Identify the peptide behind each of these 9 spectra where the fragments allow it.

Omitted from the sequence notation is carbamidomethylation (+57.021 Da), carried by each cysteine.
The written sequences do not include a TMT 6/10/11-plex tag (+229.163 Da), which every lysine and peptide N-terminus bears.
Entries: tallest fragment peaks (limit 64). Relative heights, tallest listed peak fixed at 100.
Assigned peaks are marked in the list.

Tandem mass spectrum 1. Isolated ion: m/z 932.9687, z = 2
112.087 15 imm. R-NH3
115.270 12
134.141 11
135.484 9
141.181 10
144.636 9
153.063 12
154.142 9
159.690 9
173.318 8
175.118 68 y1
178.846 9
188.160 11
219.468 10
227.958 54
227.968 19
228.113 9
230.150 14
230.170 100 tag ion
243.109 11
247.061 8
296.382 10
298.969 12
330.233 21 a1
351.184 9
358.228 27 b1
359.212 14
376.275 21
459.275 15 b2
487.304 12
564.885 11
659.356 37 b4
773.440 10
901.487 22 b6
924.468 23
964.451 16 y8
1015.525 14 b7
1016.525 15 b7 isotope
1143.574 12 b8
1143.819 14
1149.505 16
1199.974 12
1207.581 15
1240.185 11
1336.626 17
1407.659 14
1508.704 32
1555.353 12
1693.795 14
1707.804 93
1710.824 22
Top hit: QTAELENQMTSVER
Confidence: 99%
Modifications: only the fixed ones
Intensity explained: 37%
Bonds covered: 7 of 13

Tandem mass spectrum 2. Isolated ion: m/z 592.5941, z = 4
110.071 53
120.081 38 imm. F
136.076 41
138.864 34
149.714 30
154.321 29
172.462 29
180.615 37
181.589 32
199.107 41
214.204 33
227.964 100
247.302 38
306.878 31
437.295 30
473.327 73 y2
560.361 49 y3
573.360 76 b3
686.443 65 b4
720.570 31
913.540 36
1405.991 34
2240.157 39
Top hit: FPVLPEIPTASSLPESPK
Confidence: 60%
Alternatives: something else (40%)

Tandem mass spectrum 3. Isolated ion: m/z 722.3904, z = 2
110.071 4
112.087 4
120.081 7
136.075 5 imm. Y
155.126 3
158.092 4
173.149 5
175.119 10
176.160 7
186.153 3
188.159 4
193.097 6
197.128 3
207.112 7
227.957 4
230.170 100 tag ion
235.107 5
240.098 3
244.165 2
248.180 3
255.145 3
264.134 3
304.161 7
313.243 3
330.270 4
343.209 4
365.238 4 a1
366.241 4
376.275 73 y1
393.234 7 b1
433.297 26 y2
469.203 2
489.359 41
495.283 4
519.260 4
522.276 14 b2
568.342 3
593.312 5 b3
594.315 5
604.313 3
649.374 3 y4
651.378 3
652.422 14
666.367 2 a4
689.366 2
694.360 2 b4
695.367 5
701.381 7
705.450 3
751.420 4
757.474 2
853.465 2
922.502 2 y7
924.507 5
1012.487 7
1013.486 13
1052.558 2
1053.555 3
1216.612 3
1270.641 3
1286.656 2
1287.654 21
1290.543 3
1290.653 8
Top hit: YEATTTDGK
Confidence: 99%
Modifications: only the fixed ones
Intensity explained: 46%
Bonds covered: 7 of 8

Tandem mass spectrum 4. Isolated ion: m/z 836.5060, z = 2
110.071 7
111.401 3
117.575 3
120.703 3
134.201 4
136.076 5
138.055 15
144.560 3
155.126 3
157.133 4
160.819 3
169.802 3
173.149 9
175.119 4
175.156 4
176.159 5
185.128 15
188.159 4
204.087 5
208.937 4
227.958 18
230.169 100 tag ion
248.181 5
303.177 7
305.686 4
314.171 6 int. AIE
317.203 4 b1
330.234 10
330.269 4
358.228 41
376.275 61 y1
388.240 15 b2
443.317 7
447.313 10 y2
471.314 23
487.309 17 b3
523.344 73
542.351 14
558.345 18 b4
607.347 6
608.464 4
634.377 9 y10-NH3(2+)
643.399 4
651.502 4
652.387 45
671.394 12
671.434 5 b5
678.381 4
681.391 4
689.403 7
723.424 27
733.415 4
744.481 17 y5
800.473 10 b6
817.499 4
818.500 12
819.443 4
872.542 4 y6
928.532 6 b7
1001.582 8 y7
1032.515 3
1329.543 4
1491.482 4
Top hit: SAVAIEQPSIAK
Confidence: 99%
Modifications: only the fixed ones
Intensity explained: 38%
Bonds covered: 9 of 11

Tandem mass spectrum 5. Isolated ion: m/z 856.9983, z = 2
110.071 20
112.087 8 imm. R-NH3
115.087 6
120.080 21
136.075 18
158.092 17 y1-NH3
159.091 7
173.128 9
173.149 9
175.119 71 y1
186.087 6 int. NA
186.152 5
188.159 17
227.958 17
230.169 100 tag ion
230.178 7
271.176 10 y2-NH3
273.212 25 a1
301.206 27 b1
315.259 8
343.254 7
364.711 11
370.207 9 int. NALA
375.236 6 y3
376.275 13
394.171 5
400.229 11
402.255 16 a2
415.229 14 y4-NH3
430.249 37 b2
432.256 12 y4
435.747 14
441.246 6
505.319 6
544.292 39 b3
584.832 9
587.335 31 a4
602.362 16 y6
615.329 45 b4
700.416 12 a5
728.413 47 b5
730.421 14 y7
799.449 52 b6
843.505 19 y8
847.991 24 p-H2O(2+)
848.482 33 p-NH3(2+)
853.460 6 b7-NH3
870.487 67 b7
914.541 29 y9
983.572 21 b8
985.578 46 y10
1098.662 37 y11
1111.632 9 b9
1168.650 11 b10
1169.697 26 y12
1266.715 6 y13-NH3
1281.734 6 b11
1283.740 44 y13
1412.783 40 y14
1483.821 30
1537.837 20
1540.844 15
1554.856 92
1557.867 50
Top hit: AENALAALQGIGSIR
Confidence: 99%
Modifications: only the fixed ones
Intensity explained: 71%
Bonds covered: 13 of 14

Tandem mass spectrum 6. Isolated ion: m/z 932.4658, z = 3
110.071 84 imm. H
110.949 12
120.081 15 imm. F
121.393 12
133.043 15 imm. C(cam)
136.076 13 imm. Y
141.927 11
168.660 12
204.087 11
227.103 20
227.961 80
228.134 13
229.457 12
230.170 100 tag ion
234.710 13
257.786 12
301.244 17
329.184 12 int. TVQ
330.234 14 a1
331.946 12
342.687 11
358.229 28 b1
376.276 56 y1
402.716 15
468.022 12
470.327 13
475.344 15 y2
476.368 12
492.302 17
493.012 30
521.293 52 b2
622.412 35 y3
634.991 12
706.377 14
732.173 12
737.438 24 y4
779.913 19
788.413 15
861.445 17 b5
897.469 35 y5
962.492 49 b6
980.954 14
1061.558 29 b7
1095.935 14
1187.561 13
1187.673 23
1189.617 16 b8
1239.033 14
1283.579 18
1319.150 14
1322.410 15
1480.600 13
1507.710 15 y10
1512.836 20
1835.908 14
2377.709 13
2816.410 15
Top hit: QYPWGTVQVENETHCDFVK
Confidence: 99%
Modifications: only the fixed ones
Intensity explained: 50%
Bonds covered: 12 of 18

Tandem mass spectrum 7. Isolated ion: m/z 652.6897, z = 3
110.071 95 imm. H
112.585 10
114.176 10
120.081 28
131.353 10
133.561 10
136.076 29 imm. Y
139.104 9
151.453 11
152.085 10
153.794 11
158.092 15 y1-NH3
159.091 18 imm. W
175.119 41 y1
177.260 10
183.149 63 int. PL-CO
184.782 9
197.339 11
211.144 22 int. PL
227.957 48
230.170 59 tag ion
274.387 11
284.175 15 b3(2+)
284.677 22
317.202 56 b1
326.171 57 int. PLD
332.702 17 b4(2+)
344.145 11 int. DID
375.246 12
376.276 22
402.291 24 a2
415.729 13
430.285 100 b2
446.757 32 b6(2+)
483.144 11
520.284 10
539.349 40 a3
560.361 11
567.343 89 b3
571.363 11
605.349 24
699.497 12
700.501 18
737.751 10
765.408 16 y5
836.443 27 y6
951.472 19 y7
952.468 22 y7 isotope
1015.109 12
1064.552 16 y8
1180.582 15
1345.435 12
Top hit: SLHPLDIDAYWLQR
Confidence: 99%
Modifications: only the fixed ones
Intensity explained: 68%
Bonds covered: 9 of 13

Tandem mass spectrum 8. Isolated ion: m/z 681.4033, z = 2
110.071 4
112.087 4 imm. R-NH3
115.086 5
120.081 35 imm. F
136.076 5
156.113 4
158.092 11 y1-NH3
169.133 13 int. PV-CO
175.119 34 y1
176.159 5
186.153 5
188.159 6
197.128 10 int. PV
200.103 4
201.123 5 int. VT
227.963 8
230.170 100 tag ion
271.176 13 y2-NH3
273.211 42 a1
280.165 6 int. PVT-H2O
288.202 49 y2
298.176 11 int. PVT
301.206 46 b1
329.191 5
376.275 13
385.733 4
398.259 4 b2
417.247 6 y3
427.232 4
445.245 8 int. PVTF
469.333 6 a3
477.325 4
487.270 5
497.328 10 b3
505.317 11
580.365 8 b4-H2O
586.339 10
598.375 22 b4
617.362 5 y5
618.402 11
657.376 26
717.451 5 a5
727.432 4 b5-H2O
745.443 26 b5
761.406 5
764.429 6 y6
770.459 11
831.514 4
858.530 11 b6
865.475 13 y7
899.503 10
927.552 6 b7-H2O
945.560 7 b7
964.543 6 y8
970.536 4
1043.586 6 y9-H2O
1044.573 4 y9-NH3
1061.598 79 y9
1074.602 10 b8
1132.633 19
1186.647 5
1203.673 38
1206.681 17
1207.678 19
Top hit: APVTFLSELR
Confidence: 99%
Modifications: only the fixed ones
Intensity explained: 70%
Bonds covered: 9 of 9

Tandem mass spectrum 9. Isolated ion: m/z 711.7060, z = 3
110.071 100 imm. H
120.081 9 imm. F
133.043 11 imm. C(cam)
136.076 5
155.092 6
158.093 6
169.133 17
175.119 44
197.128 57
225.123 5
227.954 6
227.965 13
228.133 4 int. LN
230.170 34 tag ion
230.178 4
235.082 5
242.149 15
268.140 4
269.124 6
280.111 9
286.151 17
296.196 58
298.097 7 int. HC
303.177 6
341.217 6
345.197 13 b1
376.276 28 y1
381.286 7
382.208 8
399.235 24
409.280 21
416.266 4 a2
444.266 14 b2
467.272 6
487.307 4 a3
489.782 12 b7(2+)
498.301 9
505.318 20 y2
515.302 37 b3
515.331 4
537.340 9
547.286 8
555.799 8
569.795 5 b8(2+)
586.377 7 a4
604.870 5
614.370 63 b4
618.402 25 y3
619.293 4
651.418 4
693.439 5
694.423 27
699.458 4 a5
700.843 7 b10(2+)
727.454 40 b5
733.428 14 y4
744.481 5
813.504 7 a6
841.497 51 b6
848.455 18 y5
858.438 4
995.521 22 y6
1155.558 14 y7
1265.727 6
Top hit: DVAVLNHCFDDIEK
Confidence: 99%
Modifications: only the fixed ones
Intensity explained: 56%
Bonds covered: 13 of 13

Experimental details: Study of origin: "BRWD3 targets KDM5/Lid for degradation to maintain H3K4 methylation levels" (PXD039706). The origin of the sample is Drosophila melanogaster. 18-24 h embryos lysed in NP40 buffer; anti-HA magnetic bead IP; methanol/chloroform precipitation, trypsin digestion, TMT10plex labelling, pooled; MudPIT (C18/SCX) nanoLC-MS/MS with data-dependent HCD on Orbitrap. Sample conditions: material: embryos; time: 18-24 h after egg laying; extract: anti-HA immunoprecipitation; mixed conditions: BRWD3-HA IP and Oregon-R control IP, 3 replicates each. The peptides come from proteins digested with trypsin. Data were collected with HCD fragmentation on Orbitrap Fusion.